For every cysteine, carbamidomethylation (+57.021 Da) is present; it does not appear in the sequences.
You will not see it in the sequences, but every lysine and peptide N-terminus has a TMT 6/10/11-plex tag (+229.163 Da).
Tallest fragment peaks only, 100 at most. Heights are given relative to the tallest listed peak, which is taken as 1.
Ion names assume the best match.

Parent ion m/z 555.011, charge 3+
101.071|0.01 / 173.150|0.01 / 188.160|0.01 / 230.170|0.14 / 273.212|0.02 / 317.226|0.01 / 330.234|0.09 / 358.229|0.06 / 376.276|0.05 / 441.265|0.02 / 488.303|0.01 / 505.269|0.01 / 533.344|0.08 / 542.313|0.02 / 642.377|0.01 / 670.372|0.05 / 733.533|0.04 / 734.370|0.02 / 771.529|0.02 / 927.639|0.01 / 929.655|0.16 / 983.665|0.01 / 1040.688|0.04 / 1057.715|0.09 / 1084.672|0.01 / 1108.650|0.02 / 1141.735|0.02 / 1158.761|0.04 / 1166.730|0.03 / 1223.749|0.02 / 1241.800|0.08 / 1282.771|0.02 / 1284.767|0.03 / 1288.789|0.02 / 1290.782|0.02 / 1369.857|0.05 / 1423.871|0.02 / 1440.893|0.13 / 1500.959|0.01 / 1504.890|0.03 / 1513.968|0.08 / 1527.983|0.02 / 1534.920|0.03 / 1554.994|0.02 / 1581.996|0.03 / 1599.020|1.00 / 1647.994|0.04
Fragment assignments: 376.276: y(1)+, 733.533: y(2)+, 929.655: y(4)+, 1057.715: y(5)+, 1158.761: y(6)+, 358.229: b(1)+, 505.269: b(2)+, 734.370: b(4)+, 1040.688: y(5)-NH3+, 1141.735: y(6)-NH3+, 1241.800: y(7)-CH4SO+, 441.265: b(2)-CH4SO+, 542.313: b(3)-CH4SO+, 670.372: b(4)-CH4SO+, 1223.749: b(7)-CH4SO+, 330.234: a(1)+, 101.071: immonium Q, 230.170: cleaved tag
Best hit: QM(ox)TQPVKK (firm, 99%)
Modified residues: oxidation on M2 | Bonds covered: 6 of 7 | Order not shown by the fragments: P5-V6

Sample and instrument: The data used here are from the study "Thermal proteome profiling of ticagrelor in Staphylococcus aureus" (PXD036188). Taxonomy: Staphylococcus aureus. Sample details: tmt mix: ticagrelor doses and temperatures (2D thermal proteome profiling). The digestion used trypsin. Acquisition instrument: Q Exactive.